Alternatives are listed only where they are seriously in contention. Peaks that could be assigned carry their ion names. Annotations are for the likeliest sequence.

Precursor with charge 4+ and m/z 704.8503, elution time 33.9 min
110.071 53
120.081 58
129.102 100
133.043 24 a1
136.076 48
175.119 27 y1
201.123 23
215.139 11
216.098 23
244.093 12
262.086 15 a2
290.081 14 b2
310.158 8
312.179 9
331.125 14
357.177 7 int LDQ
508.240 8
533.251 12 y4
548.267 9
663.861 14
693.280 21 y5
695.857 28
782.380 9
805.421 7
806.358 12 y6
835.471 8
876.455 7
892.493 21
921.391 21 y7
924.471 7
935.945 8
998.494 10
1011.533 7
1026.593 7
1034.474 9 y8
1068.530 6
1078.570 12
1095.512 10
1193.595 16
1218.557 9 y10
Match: C(cam)ELDQLLQDKIKNPSIDLC(cam)TC(cam)PR
Estimated confidence: 90%
Chemical formula: C117H198N34O40S3
Cleavages seen: 8 of 22
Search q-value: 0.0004
Protein match: Putative ATP-dependent RNA helicase DHX57 (DHX57, Q6P158)
Protein positions: 1349-1371
Measured neutral mass: 2815.372 Da
Residues the ladder does not order: C1-E2, L3-N13, P14-S15, T20-P22

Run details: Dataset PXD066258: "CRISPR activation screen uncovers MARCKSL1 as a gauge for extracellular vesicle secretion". This sample is of Homo sapiens origin. The study asks how cells balance plasma membrane budding and late endosome fusion in extracellular vesicle release, following up a CRISPRa screen that identified MARCKSL1 as a regulator of CD63 surface display. These runs are gel bands from TurboID proximity biotinylation pull-downs used to find MARCKSL1 interaction partners in human cells. Enzyme: trypsin. The experiment used HCD for fragmentation.